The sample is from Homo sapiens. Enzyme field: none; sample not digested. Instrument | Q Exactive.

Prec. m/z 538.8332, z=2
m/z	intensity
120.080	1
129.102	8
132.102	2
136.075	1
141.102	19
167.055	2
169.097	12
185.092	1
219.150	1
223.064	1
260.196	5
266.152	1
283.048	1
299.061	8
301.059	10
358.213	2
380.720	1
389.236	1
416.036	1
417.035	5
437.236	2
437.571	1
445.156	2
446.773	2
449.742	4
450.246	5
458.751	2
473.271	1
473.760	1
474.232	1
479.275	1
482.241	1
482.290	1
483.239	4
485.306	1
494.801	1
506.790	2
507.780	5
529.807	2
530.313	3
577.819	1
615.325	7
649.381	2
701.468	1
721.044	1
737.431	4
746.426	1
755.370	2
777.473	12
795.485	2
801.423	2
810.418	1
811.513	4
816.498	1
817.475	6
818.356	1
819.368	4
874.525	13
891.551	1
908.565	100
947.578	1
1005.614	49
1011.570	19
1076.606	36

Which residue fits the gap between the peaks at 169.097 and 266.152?
The two peaks differ by 97.055; this matches proline (P), residue mass 97.053.

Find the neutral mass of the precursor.
It comes to 1075.652 Da, via (m/z − 1.00728) × 2.

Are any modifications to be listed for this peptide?
No reportable modification.

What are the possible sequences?
  APPGRLPQKL, confident

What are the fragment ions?
y1 132.102, y2 260.196, y4 485.306, y7 811.513, y8 908.565, y9 1005.614, b2 169.097, b3 266.152, b5 479.275, b8 817.475, y9-NH3++ 494.801, a2 141.102, p-NH3++ 530.313, internal-PGRLPQ 649.381

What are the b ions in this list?
b2, b3, b5 and b8.

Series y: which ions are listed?
y1, y2, y4, y7, y8 and y9.